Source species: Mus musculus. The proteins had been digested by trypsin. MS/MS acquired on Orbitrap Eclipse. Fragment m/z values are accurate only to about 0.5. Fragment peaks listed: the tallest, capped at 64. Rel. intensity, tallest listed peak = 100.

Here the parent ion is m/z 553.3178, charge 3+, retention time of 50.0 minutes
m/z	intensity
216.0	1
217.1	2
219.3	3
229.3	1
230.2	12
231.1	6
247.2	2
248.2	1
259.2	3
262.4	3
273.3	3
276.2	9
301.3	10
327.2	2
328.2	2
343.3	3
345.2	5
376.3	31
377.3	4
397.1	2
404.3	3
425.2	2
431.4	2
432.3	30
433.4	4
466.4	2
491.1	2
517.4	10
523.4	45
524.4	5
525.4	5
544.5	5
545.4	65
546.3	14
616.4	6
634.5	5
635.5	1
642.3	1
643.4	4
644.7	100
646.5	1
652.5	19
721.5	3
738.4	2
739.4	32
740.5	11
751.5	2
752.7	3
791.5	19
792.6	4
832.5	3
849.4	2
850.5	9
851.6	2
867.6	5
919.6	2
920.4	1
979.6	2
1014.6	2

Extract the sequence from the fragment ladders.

For precursor m/z 553.3178 and charge 3+: neutral mass 1656.932 Da.

Series: y; read from: C-terminus; start: water plus a proton (19.018):
y1 376.3: +357.3 = K(+229.16)
y2 523.4: +147.1 = F
y3 652.5: +129.1 = E
y4 739.4: +86.9 = S
y5 867.6: +128.2 = Q
y6 1014.6: +147.0 = F
Spacing between the final y ion and MH+: 643.3 = possibly G + K(+229.16), after taking off the terminal +229.16 (order not shown)

Starting from a proton (1.007), the b series reads from the N-terminus:
b1 301.3: +300.3 = A with the terminal +229.16
b2 432.3: +131.0 = M
b3 545.4: +113.1 = L/I
b5 791.5: +246.1 = possibly D + M, or F + V, or M(+15.99) + V (order not shown)
b6 919.6: +128.1 = Q

Joining the ladders at b 545.4 and y 1014.6: 98.9 = V

Calculated mass 1656.931 Da; matched peptide [+229.1629]-AMIVFQSEFK[+229.1629]. Caveat: nothing in these steps tells L from I.

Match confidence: 0.99
Explained peaks:
545.4  b3
523.4  y2
739.4  y4
376.3  y1
432.3  b2
652.5  y3
791.5  b5
546.3  b3 isotope
740.5  y4 isotope
517.4  a3
301.3  b1
850.5  y5-NH3
616.4  a4
524.4  y2 isotope
634.5  y3-H2O
867.6  y5
792.6  b5 isotope
377.3  y1 isotope
433.4  b2 isotope
404.3  a2
721.5  y4-H2O
1014.6  y6
919.6  b6
425.2  y5-H2O(2+)
851.6  y5-NH3 isotope
920.4  b6 isotope
635.5  y3-H2O isotope